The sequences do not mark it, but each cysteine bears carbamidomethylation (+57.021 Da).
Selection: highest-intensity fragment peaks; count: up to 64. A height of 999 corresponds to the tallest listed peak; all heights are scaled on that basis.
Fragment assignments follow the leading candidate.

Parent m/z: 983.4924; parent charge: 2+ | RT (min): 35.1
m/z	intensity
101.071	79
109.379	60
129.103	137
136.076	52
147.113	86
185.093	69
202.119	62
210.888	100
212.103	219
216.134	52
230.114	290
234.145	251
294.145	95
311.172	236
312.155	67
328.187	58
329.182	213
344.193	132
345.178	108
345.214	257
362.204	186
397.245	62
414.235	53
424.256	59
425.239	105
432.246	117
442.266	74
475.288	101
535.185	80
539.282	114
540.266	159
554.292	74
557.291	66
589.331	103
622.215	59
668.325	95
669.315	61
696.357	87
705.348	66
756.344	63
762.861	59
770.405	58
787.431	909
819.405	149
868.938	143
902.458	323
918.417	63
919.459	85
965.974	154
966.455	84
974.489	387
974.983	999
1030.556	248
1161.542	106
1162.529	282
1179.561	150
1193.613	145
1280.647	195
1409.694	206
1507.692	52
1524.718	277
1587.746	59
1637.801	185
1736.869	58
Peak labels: 147.113: y1+, 234.145: y2+, 362.204: y3+, 475.288: y4+, 589.331: y5+, 787.431: y7+, 902.458: y8+, 1030.556: y9+, 1193.613: y10+, 1280.647: y11+, 1409.694: y12+, 705.348: y12++, 1524.718: y13+, 762.861: y13++, 1637.801: y14+, 819.405: y14++, 1736.869: y15+, 868.938: y15++, 919.459: y16++, 230.114: b2+, 329.182: b3+, 442.266: b4+, 557.291: b5+, 1179.561: b10+, 129.103: y1-H2O+, 216.134: y2-H2O+, 344.193: y3-H2O+, 345.178: y3-NH3+, 770.405: y7-NH3+, 1507.692: y13-NH3+, 212.103: b2-H2O+, 311.172: b3-H2O+, 312.155: b3-NH3+, 424.256: b4-H2O+, 425.239: b4-NH3+, 539.282: b5-H2O+, 540.266: b5-NH3+, 668.325: b6-H2O+, 669.315: b6-NH3+, 756.344: b7-NH3+, 918.417: b8-H2O+, 1161.542: b10-H2O+, 1162.529: b10-NH3+, 1587.746: b14-NH3+, 101.071: a1+, 202.119: a2+, 974.489: parent-H2O++, 974.983: parent-NH3++, 328.187: int(VLD), 554.292: int(PTNLQ), 136.076: Y immonium
Best candidate: QTVLDESYKDPTNLQSK
Confidence: near certain, 99%
PTMs: none | Formula: C84H136N22O32 | Calculated mass: 1964.9691 Da | Explained intensity: 87% | Bond coverage: 15 of 16 | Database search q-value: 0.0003 | Protein match: Spectrin alpha chain, non-erythrocytic 1-like (LOC116308157, A0A6P8J9G7) | Position in protein: 1518-1534

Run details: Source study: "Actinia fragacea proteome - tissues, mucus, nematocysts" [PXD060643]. Species: Actinia fragacea. The sample: extract: SDT buffer protein extract, trypsin digest. The peptides come from proteins digested with trypsin. MS2 spectra: HCD, acquired on Q Exactive HF.